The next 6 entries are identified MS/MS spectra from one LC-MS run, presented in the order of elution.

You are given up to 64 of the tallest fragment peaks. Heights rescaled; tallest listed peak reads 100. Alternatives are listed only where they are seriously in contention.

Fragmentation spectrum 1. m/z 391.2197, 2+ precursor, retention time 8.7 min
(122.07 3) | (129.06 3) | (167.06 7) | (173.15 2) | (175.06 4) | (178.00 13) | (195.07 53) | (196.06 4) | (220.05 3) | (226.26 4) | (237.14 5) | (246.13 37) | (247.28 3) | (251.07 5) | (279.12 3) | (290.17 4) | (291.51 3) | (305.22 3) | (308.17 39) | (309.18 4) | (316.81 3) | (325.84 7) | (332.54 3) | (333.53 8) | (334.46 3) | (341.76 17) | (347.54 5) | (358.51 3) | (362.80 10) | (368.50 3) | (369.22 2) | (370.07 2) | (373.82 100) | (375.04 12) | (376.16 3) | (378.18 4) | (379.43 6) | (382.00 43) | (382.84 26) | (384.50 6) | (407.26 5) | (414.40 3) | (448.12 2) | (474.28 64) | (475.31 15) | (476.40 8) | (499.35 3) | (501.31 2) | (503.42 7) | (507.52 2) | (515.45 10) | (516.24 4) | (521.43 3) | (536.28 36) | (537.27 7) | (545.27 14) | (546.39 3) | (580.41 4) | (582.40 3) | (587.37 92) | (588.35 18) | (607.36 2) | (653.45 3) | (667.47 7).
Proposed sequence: GHIVEAR
Estimated probability: 99%
Calculated mass: 780.4242 Da; Intensity explained: 55%; Cleavages seen: 6 of 6; Order not fixed by the main ion series: none
Peaks accounted for:
(122.07 3) (unknown) | (129.06 3) (unknown) | (167.06 7) (a2) | (173.15 2) (unknown) | (175.06 4) (y1) | (178.00 13) (unknown) | (195.07 53) (b2) | (196.06 4) (unknown) | (220.05 3) (unknown) | (226.26 4) (unknown) | (237.14 5) (unknown) | (246.13 37) (y2) | (247.28 3) (unknown) | (251.07 5) (unknown) | (279.12 3) (unknown) | (290.17 4) (b3-H2O) | (291.51 3) (unknown) | (305.22 3) (unknown) | (308.17 39) (b3) | (309.18 4) (unknown) | (316.81 3) (unknown) | (325.84 7) (unknown) | (332.54 3) (unknown) | (333.53 8) (unknown) | (334.46 3) (unknown) | (341.76 17) (unknown) | (347.54 5) (unknown) | (358.51 3) (unknown) | (362.80 10) (y6^2+) | (368.50 3) (unknown) | (369.22 2) (unknown) | (370.07 2) (unknown) | (373.82 100) (unknown) | (375.04 12) (unknown) | (376.16 3) (unknown) | (378.18 4) (unknown) | (379.43 6) (unknown) | (382.00 43) (prec-H2O^2+) | (382.84 26) (unknown) | (384.50 6) (unknown) | (407.26 5) (b4) | (414.40 3) (unknown) | (448.12 2) (unknown) | (474.28 64) (y4) | (475.31 15) (y4 isotope) | (476.40 8) (unknown) | (499.35 3) (unknown) | (501.31 2) (unknown) | (503.42 7) (unknown) | (507.52 2) (unknown) | (515.45 10) (unknown) | (516.24 4) (unknown) | (521.43 3) (unknown) | (536.28 36) (b5) | (537.27 7) (b5 isotope) | (545.27 14) (unknown) | (546.39 3) (unknown) | (580.41 4) (unknown) | (582.40 3) (unknown) | (587.37 92) (y5) | (588.35 18) (y5 isotope) | (607.36 2) (b6) | (653.45 3) (unknown) | (667.47 7) (unknown).

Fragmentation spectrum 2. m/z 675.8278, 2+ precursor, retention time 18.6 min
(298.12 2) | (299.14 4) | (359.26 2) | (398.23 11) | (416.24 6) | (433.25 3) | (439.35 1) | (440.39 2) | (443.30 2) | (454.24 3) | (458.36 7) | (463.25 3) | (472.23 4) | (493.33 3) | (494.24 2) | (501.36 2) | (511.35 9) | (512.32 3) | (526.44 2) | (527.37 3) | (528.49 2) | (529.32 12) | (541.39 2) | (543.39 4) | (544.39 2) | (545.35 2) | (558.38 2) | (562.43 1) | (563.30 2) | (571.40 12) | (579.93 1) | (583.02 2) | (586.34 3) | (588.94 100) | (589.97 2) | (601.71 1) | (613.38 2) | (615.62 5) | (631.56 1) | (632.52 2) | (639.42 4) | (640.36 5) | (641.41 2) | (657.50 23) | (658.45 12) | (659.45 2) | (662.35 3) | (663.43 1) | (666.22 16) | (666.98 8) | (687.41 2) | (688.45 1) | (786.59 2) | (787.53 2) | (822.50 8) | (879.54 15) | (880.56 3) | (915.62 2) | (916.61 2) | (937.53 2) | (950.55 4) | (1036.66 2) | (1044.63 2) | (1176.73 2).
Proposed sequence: SSPEAGPYVTAGSK
Estimated probability: 99%
Calculated mass: 1349.6463 Da; Intensity explained: 46%; Cleavages seen: 5 of 13; Order not fixed by the main ion series: P3-E4, P7-V9, T10-K14
Peaks accounted for:
(298.12 2) (unknown) | (299.14 4) (unknown) | (359.26 2) (unknown) | (398.23 11) (unknown) | (416.24 6) (unknown) | (433.25 3) (unknown) | (439.35 1) (unknown) | (440.39 2) (y9^2+) | (443.30 2) (unknown) | (454.24 3) (b5-H2O) | (458.36 7) (unknown) | (463.25 3) (y5) | (472.23 4) (b5) | (493.33 3) (unknown) | (494.24 2) (unknown) | (501.36 2) (a6) | (511.35 9) (b6-H2O) | (512.32 3) (b6-H2O isotope) | (526.44 2) (unknown) | (527.37 3) (unknown) | (528.49 2) (unknown) | (529.32 12) (b6) | (541.39 2) (unknown) | (543.39 4) (unknown) | (544.39 2) (unknown) | (545.35 2) (unknown) | (558.38 2) (unknown) | (562.43 1) (unknown) | (563.30 2) (unknown) | (571.40 12) (unknown) | (579.93 1) (unknown) | (583.02 2) (unknown) | (586.34 3) (unknown) | (588.94 100) (y12^2+) | (589.97 2) (unknown) | (601.71 1) (unknown) | (613.38 2) (unknown) | (615.62 5) (unknown) | (631.56 1) (unknown) | (632.52 2) (unknown) | (639.42 4) (unknown) | (640.36 5) (unknown) | (641.41 2) (unknown) | (657.50 23) (unknown) | (658.45 12) (unknown) | (659.45 2) (unknown) | (662.35 3) (unknown) | (663.43 1) (unknown) | (666.22 16) (unknown) | (666.98 8) (unknown) | (687.41 2) (unknown) | (688.45 1) (unknown) | (786.59 2) (unknown) | (787.53 2) (unknown) | (822.50 8) (y8) | (879.54 15) (y9) | (880.56 3) (y9 isotope) | (915.62 2) (unknown) | (916.61 2) (unknown) | (937.53 2) (unknown) | (950.55 4) (y10) | (1036.66 2) (unknown) | (1044.63 2) (unknown) | (1176.73 2) (unknown).

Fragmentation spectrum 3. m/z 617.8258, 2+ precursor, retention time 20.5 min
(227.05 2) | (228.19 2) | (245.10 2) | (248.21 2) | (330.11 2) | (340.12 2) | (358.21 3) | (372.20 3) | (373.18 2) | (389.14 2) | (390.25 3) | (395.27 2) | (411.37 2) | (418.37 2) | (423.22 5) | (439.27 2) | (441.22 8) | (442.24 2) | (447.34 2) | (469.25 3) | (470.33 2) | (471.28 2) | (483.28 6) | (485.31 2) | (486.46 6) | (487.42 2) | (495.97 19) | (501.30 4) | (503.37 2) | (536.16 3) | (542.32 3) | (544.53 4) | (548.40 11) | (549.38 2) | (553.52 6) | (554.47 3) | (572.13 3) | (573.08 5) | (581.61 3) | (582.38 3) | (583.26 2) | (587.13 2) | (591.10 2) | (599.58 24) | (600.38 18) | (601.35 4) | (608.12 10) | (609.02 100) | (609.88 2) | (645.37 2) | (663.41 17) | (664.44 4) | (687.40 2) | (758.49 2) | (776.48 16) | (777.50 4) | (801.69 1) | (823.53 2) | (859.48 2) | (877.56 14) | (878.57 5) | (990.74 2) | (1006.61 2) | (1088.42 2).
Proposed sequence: EDLTLDTAKTK
Estimated probability: 99%
Calculated mass: 1233.6452 Da; Intensity explained: 59%; Cleavages seen: 8 of 10; Order not fixed by the main ion series: A8-K9, T10-K11
Peaks accounted for:
(227.05 2) (unknown) | (228.19 2) (unknown) | (245.10 2) (b2) | (248.21 2) (y2) | (330.11 2) (unknown) | (340.12 2) (unknown) | (358.21 3) (b3) | (372.20 3) (unknown) | (373.18 2) (unknown) | (389.14 2) (unknown) | (390.25 3) (unknown) | (395.27 2) (unknown) | (411.37 2) (unknown) | (418.37 2) (unknown) | (423.22 5) (unknown) | (439.27 2) (y8^2+) | (441.22 8) (b4-H2O) | (442.24 2) (b4-H2O isotope) | (447.34 2) (y4) | (469.25 3) (unknown) | (470.33 2) (unknown) | (471.28 2) (unknown) | (483.28 6) (unknown) | (485.31 2) (unknown) | (486.46 6) (unknown) | (487.42 2) (unknown) | (495.97 19) (y9^2+) | (501.30 4) (unknown) | (503.37 2) (unknown) | (536.16 3) (unknown) | (542.32 3) (unknown) | (544.53 4) (unknown) | (548.40 11) (y5) | (549.38 2) (y5 isotope) | (553.52 6) (y10^2+) | (554.47 3) (unknown) | (572.13 3) (unknown) | (573.08 5) (unknown) | (581.61 3) (unknown) | (582.38 3) (unknown) | (583.26 2) (unknown) | (587.13 2) (unknown) | (591.10 2) (unknown) | (599.58 24) (unknown) | (600.38 18) (unknown) | (601.35 4) (unknown) | (608.12 10) (unknown) | (609.02 100) (prec-H2O^2+) | (609.88 2) (unknown) | (645.37 2) (unknown) | (663.41 17) (y6) | (664.44 4) (y6 isotope) | (687.40 2) (b6) | (758.49 2) (unknown) | (776.48 16) (y7) | (777.50 4) (y7 isotope) | (801.69 1) (unknown) | (823.53 2) (unknown) | (859.48 2) (unknown) | (877.56 14) (y8) | (878.57 5) (y8 isotope) | (990.74 2) (y9) | (1006.61 2) (unknown) | (1088.42 2) (unknown).

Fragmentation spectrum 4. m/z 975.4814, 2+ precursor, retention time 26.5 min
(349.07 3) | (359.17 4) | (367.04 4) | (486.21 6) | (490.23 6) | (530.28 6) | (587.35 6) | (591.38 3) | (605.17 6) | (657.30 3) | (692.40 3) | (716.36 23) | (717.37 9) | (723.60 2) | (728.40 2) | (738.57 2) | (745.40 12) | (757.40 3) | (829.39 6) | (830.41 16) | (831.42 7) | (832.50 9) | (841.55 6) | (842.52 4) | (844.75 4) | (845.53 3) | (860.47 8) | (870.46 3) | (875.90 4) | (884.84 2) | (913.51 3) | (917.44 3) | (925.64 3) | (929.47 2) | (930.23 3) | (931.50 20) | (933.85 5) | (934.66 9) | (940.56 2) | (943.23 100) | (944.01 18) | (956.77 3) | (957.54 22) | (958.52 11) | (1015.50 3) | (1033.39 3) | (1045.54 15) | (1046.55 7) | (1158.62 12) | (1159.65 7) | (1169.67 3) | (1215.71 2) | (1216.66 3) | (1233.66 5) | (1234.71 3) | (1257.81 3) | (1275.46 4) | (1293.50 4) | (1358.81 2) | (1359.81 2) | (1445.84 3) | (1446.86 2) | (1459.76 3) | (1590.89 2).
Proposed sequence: M[+15.9949]INESTVLSKNPEMPSR isolated at M+1
Estimated probability: 99%
Calculated mass: 1947.9394 Da; Intensity explained: 35%; Cleavages seen: 10 of 16; Order not fixed by the main ion series: M1-E4, P12-E13, P15-R17
Peaks accounted for:
(349.07 3) (unknown) | (359.17 4) (y3) | (367.04 4) (unknown) | (486.21 6) (b4-H2O) | (490.23 6) (y4) | (530.28 6) (unknown) | (587.35 6) (unknown) | (591.38 3) (b5) | (605.17 6) (unknown) | (657.30 3) (unknown) | (692.40 3) (b6) | (716.36 23) (y6) | (717.37 9) (y6 isotope) | (723.60 2) (y13^2+) | (728.40 2) (unknown) | (738.57 2) (unknown) | (745.40 12) (unknown) | (757.40 3) (unknown) | (829.39 6) (unknown) | (830.41 16) (y7) | (831.42 7) (y7 isotope) | (832.50 9) (unknown) | (841.55 6) (unknown) | (842.52 4) (unknown) | (844.75 4) (unknown) | (845.53 3) (unknown) | (860.47 8) (unknown) | (870.46 3) (unknown) | (875.90 4) (unknown) | (884.84 2) (unknown) | (913.51 3) (unknown) | (917.44 3) (unknown) | (925.64 3) (unknown) | (929.47 2) (unknown) | (930.23 3) (unknown) | (931.50 20) (unknown) | (933.85 5) (unknown) | (934.66 9) (unknown) | (940.56 2) (y8-H2O) | (943.23 100) (unknown) | (944.01 18) (unknown) | (956.77 3) (unknown) | (957.54 22) (unknown) | (958.52 11) (y8) | (1015.50 3) (unknown) | (1033.39 3) (unknown) | (1045.54 15) (y9) | (1046.55 7) (y9 isotope) | (1158.62 12) (y10) | (1159.65 7) (y10 isotope) | (1169.67 3) (unknown) | (1215.71 2) (b11-H2O) | (1216.66 3) (b11-NH3) | (1233.66 5) (b11) | (1234.71 3) (b11 isotope) | (1257.81 3) (y11) | (1275.46 4) (unknown) | (1293.50 4) (unknown) | (1358.81 2) (y12) | (1359.81 2) (y12 isotope) | (1445.84 3) (y13) | (1446.86 2) (y13 isotope) | (1459.76 3) (b13) | (1590.89 2) (b14).

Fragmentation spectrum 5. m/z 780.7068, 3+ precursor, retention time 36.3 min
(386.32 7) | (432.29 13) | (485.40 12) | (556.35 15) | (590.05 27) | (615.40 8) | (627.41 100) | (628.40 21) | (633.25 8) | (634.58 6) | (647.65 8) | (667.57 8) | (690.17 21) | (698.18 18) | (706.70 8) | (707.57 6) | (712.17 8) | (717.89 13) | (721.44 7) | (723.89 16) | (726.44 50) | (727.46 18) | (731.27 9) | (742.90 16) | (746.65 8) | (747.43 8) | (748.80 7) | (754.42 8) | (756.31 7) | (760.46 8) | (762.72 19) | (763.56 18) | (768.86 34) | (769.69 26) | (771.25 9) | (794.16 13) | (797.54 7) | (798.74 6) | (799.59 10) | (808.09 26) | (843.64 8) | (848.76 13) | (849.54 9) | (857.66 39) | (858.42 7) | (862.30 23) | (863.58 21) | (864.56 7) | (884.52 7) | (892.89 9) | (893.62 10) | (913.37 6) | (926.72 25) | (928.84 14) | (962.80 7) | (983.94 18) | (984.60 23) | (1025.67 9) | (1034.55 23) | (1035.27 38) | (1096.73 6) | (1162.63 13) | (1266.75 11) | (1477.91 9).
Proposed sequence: NGTTDEETAKDIAMHVAAVNPR
Estimated probability: 99%
Calculated mass: 2339.1176 Da; Intensity explained: 59%; Cleavages seen: 16 of 21; Order not fixed by the main ion series: T8-K10, I12-M14, P21-R22
Peaks accounted for:
(386.32 7) (y3) | (432.29 13) (y8^2+ or y12^3+) | (485.40 12) (y4) | (556.35 15) (y5) | (590.05 27) (y11^2+) | (615.40 8) (unknown) | (627.41 100) (y6) | (628.40 21) (y6 isotope) | (633.25 8) (unknown) | (634.58 6) (unknown) | (647.65 8) (y12^2+) | (667.57 8) (unknown) | (690.17 21) (y19^3+) | (698.18 18) (unknown) | (706.70 8) (unknown) | (707.57 6) (unknown) | (712.17 8) (unknown) | (717.89 13) (unknown) | (721.44 7) (unknown) | (723.89 16) (y20^3+) | (726.44 50) (y7) | (727.46 18) (y7 isotope) | (731.27 9) (unknown) | (742.90 16) (y21^3+) | (746.65 8) (unknown) | (747.43 8) (unknown) | (748.80 7) (unknown) | (754.42 8) (unknown) | (756.31 7) (unknown) | (760.46 8) (unknown) | (762.72 19) (unknown) | (763.56 18) (unknown) | (768.86 34) (unknown) | (769.69 26) (unknown) | (771.25 9) (unknown) | (794.16 13) (unknown) | (797.54 7) (y15^2+) | (798.74 6) (unknown) | (799.59 10) (unknown) | (808.09 26) (b15^2+) | (843.64 8) (unknown) | (848.76 13) (unknown) | (849.54 9) (unknown) | (857.66 39) (b16^2+) | (858.42 7) (unknown) | (862.30 23) (y16^2+) | (863.58 21) (y8) | (864.56 7) (y8 isotope) | (884.52 7) (unknown) | (892.89 9) (b17^2+) | (893.62 10) (unknown) | (913.37 6) (unknown) | (926.72 25) (y17^2+) | (928.84 14) (b18^2+) | (962.80 7) (unknown) | (983.94 18) (y18^2+) | (984.60 23) (unknown) | (1025.67 9) (unknown) | (1034.55 23) (y19^2+) | (1035.27 38) (b20^2+) | (1096.73 6) (unknown) | (1162.63 13) (b11) | (1266.75 11) (unknown) | (1477.91 9) (unknown).

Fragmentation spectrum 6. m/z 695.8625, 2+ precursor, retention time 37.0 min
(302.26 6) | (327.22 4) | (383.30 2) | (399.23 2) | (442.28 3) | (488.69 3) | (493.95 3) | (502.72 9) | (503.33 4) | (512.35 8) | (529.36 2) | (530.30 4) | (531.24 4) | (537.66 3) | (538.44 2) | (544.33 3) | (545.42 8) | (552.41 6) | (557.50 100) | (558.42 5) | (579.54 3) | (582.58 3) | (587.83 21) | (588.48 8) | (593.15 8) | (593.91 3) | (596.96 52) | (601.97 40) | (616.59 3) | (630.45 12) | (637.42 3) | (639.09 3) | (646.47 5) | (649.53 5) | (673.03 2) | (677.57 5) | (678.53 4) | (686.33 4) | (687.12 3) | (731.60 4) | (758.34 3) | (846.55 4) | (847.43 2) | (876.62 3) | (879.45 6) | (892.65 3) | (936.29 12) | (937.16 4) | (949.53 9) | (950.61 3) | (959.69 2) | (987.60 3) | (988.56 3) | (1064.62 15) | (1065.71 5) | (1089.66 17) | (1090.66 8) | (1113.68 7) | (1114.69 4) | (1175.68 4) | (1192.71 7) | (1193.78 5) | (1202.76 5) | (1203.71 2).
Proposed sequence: VVQDGNEHPIIGL
Estimated probability: 99%
Calculated mass: 1389.7252 Da; Intensity explained: 48%; Cleavages seen: 9 of 12; Order not fixed by the main ion series: N6-E7, P9-I10
Peaks accounted for:
(302.26 6) (y3) | (327.22 4) (b3) | (383.30 2) (unknown) | (399.23 2) (unknown) | (442.28 3) (b4) | (488.69 3) (unknown) | (493.95 3) (unknown) | (502.72 9) (unknown) | (503.33 4) (unknown) | (512.35 8) (y5) | (529.36 2) (unknown) | (530.30 4) (unknown) | (531.24 4) (unknown) | (537.66 3) (unknown) | (538.44 2) (unknown) | (544.33 3) (unknown) | (545.42 8) (b10^2+) | (552.41 6) (unknown) | (557.50 100) (unknown) | (558.42 5) (unknown) | (579.54 3) (unknown) | (582.58 3) (unknown) | (587.83 21) (y11-H2O^2+) | (588.48 8) (unknown) | (593.15 8) (unknown) | (593.91 3) (unknown) | (596.96 52) (y11^2+) | (601.97 40) (b11^2+) | (616.59 3) (unknown) | (630.45 12) (b12^2+) | (637.42 3) (unknown) | (639.09 3) (unknown) | (646.47 5) (unknown) | (649.53 5) (y6) | (673.03 2) (unknown) | (677.57 5) (unknown) | (678.53 4) (unknown) | (686.33 4) (unknown) | (687.12 3) (unknown) | (731.60 4) (unknown) | (758.34 3) (unknown) | (846.55 4) (unknown) | (847.43 2) (unknown) | (876.62 3) (unknown) | (879.45 6) (b8) | (892.65 3) (y8) | (936.29 12) (unknown) | (937.16 4) (unknown) | (949.53 9) (y9) | (950.61 3) (y9 isotope) | (959.69 2) (unknown) | (987.60 3) (unknown) | (988.56 3) (unknown) | (1064.62 15) (y10) | (1065.71 5) (y10 isotope) | (1089.66 17) (b10) | (1090.66 8) (b10 isotope) | (1113.68 7) (unknown) | (1114.69 4) (unknown) | (1175.68 4) (y11-NH3) | (1192.71 7) (y11) | (1193.78 5) (y11 isotope) | (1202.76 5) (b11) | (1203.71 2) (b11 isotope).

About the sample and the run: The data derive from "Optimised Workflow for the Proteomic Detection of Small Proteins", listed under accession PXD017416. Species of origin: Bacillus subtilis subsp. subtilis str. 168. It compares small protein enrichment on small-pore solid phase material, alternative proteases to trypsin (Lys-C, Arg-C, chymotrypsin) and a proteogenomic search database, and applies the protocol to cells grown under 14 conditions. Enzymatic digestion was performed using trypsin. Fragmentation method: CID. The fragment scans are low resolution (about ±0.5 m/z).